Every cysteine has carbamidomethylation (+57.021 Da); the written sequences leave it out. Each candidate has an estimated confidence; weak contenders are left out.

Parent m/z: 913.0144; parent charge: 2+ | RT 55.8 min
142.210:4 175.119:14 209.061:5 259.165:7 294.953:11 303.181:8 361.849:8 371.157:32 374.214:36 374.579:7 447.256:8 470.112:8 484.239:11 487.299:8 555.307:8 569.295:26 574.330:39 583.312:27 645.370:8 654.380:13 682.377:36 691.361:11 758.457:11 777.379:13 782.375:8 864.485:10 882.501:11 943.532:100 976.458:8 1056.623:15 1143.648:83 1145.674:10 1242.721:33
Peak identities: 175.119 (y1), 303.181 (y2), 374.214 (y3), 487.299 (y4), 574.330 (y5), 645.370 (y6), 758.457 (y7), 943.532 (y9), 1056.623 (y10), 1143.648 (y11), 1242.721 (y12), 484.239 (b5), 583.312 (b6), 682.377 (b7), 882.501 (b9), 864.485 (b9-H2O), 654.380 (a7), 371.157 (internal-PSGE), 569.295 (internal-PSGEVV)
Potential peptides:
1. LPSGEVVSIGQLASLAQR (confidence 99%)
Precursor mass error: +2.0 ppm
Explained intensity: 82%
Protein match: Helicase SRCAP (SRCAP, Q6ZRS2)
Protein's organism: Homo sapiens
Neutral mass: 1824.014 Da
Stretches of unproven order: L1-E5, G10-Q11

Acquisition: This one is from Homo sapiens. Protein digestion was performed with trypsin. Fragmentation used: HCD.